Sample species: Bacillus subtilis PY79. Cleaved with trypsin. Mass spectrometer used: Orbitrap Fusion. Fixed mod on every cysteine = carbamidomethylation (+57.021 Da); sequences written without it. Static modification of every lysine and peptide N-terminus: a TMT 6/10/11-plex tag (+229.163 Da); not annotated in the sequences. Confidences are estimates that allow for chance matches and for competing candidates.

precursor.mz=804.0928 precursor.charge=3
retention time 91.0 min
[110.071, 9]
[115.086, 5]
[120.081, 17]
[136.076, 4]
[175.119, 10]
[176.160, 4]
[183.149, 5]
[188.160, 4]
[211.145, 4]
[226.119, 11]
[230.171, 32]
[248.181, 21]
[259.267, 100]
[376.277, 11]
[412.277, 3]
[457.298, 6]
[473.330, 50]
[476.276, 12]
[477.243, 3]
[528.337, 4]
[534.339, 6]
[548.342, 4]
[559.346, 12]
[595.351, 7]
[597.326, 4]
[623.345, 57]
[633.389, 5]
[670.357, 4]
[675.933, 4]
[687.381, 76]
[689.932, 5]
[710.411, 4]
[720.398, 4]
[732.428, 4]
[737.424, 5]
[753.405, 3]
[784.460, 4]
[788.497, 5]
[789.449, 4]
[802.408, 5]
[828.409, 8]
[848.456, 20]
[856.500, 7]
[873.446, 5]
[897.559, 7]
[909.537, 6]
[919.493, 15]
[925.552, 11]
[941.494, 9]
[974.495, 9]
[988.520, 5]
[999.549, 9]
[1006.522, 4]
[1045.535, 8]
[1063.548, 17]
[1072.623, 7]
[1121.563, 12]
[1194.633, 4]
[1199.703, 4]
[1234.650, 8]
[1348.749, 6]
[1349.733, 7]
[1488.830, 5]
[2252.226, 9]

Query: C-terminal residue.
R, that is, arginine.

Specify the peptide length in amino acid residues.
It has 20 residues.

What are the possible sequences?
M(+15.99)VFPQASGILFTADPITSNR
Estimated confidence: very high, 99%

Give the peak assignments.
- Imm-F, 120.081
- y1, 175.119
- internal PI-CO, 183.149
- internal PI, 211.145
- internal PQ, 226.119
- whole tag, 230.171
- b2-CH4SO, 412.277
- b2, 476.276
- y4, 477.243
- b3-CH4SO, 559.346
- a3, 595.351
- b3, 623.345
- y6-NH3, 670.357
- y6, 687.381
- b4, 720.398
- b5-CH4SO, 784.460
- y7, 802.408
- b5, 848.456
- y8, 873.446
- b6, 919.493
- y9, 974.495
- b7-H2O, 988.520
- b8-CH4SO, 999.549
- b7, 1006.522
- b8-H2O, 1045.535
- b8, 1063.548
- y10, 1121.563
- y11, 1234.650

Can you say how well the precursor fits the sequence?
Calculated m/z: 804.0928; error: 0.0 ppm.

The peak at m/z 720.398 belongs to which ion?
The annotation at m/z 720.398 is b4, which stands for the first 4 residues (MVFP), charge 1+.

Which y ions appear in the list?
y1, y4, y6, y7, y8, y9, y10 and y11.

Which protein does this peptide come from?
Rifampicin phosphotransferase (rph, O34309), residues 184 to 203.